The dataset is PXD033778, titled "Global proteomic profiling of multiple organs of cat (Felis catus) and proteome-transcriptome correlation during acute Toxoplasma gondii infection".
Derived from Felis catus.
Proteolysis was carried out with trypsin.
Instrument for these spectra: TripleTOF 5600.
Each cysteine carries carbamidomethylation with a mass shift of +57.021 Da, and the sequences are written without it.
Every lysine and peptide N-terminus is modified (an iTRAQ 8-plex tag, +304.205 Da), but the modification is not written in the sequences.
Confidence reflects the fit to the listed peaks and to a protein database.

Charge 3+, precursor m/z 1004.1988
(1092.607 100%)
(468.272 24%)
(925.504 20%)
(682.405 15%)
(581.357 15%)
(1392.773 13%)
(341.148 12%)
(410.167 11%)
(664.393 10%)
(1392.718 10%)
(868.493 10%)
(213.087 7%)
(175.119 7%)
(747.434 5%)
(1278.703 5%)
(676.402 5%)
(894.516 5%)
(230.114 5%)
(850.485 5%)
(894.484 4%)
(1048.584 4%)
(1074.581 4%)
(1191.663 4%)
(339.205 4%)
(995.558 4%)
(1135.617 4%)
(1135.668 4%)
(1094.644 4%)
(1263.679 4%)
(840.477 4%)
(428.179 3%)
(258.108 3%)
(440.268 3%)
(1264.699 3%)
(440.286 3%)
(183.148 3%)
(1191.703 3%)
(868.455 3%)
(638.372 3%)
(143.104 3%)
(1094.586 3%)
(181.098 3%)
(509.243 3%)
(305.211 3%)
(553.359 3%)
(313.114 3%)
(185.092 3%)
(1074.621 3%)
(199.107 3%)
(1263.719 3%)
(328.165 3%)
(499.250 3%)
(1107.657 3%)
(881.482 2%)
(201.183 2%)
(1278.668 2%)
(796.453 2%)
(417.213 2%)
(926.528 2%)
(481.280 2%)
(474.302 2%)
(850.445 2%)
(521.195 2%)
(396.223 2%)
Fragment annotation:
- y1+, 175.12
- internal PT-H2O, 181.10
- internal PD-CO, 185.09
- internal PT, 199.11
- internal PD, 213.09
- internal QE-CO, 230.11
- internal QE, 258.11
- intact tag, 305.21
- internal PDQ, 341.15
- internal GPLQ, 396.22
- internal PTFA, 417.21
- internal PDQS, 428.18
- a1+, 440.29
- b1+, 468.27
- y4+, 474.30
- a2+, 553.36
- b2+, 581.36
- b3-H2O+, 664.39
- y6+, 676.40
- b3+, 682.41
- y7+, 747.43
- b4-H2O+, 850.49
- b4+, 868.49
- y8+, 894.52
- b5+, 925.50
- y9+, 995.56
- y10-H2O+, 1074.58
- y10+, 1092.61
- b7+, 1135.67
- y11+, 1191.66
- b8+, 1263.72
- y12+, 1278.70
- b9+, 1392.77
First choice: YLTWGPLQEPDQSVPTFATTSVLR, probability 0.99
Mods: only the fixed ones
Elemental formula: C131[13C]7H212N33[15N]O41
Theoretical neutral mass: 3009.5754 Da
Mass error: -0.3 ppm
Intensity explained: 74%
Precursor neutral mass: 3009.575 Da